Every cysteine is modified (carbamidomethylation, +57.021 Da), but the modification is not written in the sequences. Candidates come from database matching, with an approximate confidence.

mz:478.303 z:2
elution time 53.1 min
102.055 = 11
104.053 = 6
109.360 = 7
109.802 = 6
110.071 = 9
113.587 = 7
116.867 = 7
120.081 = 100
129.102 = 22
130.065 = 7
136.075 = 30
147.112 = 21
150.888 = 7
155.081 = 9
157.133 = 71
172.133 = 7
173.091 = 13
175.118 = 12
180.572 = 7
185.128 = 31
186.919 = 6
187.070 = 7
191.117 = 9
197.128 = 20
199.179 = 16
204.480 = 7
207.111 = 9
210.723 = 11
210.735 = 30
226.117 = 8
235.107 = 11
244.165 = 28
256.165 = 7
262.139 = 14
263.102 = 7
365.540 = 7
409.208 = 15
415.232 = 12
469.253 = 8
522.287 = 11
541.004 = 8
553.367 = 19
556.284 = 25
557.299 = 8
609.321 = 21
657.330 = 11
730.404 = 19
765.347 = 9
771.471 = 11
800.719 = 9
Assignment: AIAFPVIPK (95%)
Share of listed intensity explained: 42%
Bonds covered: 5 of 8
Source protein: CD109 antigen-like (LOC116297833, A0A6P8I3B9)
Precursor neutral mass: 954.591 Da
Order not shown by the fragments: A1-I2, P5-I7
Peak assignments:
* 120.081 = imm(F)
* 157.133 = a2
* 185.128 = b2
* 244.165 = y2
* 129.102 = y1-H2O
* 147.112 = y1
* 553.367 = y5
* 415.232 = int. AFPV
* 771.471 = y7
* 256.165 = b3

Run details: Species: Actinia fragacea. The sample: extract: SDT buffer protein extract, trypsin digest. Enzymatic digestion was performed using trypsin. Measured on Q Exactive HF.